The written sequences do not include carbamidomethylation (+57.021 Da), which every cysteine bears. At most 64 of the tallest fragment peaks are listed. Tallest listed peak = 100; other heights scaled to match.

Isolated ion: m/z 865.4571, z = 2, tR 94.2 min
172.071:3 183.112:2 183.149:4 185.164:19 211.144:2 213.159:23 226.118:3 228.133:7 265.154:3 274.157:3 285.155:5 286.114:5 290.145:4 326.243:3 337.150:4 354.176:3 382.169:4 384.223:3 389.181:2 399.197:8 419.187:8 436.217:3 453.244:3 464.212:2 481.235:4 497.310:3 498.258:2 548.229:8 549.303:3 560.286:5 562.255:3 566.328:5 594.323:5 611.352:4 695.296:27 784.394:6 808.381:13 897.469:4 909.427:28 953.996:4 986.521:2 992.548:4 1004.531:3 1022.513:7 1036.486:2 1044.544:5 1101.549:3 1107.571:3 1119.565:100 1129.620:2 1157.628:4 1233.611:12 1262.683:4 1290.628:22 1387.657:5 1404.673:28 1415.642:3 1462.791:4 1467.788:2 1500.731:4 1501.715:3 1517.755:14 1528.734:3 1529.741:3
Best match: LVINGNPITIFQ(+0.98)ERD 0.99
Mods: deamidation on Q12 | Formula: C77H124N20O25 | Precursor mass error: -2.9 ppm | Matched intensity: 77% | Precursor neutral mass: 1728.900 Da
Annotated peaks: 172.071 -> internal NG, 183.149 -> internal PI-CO, 185.164 -> a_2, 211.144 -> internal PI, 213.159 -> b_2, 228.133 -> internal IN, 285.155 -> internal ING, 286.114 -> internal NGN, 290.145 -> y_2, 326.243 -> b_3, 384.223 -> internal VING, 399.197 -> internal INGN, 419.187 -> y_3, 497.310 -> b_5, 548.229 -> y_4, 560.286 -> y_9²⁺, 594.323 -> b_6-NH3, 611.352 -> b_6, 695.296 -> y_5, 808.381 -> y_6, 909.427 -> y_7, 1022.513 -> y_8, 1101.549 -> y_9-H2O, 1119.565 -> y_9, 1233.611 -> y_10, 1290.628 -> y_11, 1387.657 -> y_12-NH3, 1404.673 -> y_12, 1500.731 -> y_13-NH3, 1517.755 -> y_13

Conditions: In terms of species, the sample is from Homo sapiens. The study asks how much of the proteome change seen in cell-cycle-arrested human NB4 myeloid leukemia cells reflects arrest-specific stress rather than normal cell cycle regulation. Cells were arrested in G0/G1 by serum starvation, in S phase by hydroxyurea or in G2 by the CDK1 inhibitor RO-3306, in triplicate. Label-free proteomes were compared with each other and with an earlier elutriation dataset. Conditions of this sample: strain: NB4; material: cells; medium: RPMI-1640; method: label-free nanoLC-MS/MS, Q Exactive, Top10 HCD. Peptide fragmentation: HCD.